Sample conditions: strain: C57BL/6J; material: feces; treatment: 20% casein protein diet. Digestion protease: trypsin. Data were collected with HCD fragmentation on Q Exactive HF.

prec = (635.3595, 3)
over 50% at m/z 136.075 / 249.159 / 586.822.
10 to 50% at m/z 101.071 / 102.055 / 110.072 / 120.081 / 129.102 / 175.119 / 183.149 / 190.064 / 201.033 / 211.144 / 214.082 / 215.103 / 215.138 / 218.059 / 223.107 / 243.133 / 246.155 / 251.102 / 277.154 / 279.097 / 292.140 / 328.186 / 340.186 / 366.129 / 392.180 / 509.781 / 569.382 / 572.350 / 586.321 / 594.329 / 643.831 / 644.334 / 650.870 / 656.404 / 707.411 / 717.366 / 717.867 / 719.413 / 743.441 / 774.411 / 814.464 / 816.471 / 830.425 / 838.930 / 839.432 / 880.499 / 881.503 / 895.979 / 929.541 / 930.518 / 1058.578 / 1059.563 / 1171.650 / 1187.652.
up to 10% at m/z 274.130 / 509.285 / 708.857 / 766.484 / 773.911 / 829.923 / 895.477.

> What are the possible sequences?
* LYDVLIKENPFGIQVR (prob. 99%)

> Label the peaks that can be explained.
imm(Y)	136.075
a2	249.159
y9	1059.563
imm(F)	120.081
y1	175.119
y7	816.471
b5-H2O	586.321
y5	572.350
y8	930.518
b3	392.180
imm(Q)	101.071
imm(E)	102.055
y10	1187.652
int DVL	328.186
b2	277.154
y10++	594.329
y14++	814.464
y6	719.413
y11++	650.870
y12++	707.411

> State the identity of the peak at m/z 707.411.
Peak m/z 707.411 -> y12++: the last 12 residues (LIKENPFGIQVR), charge 2+.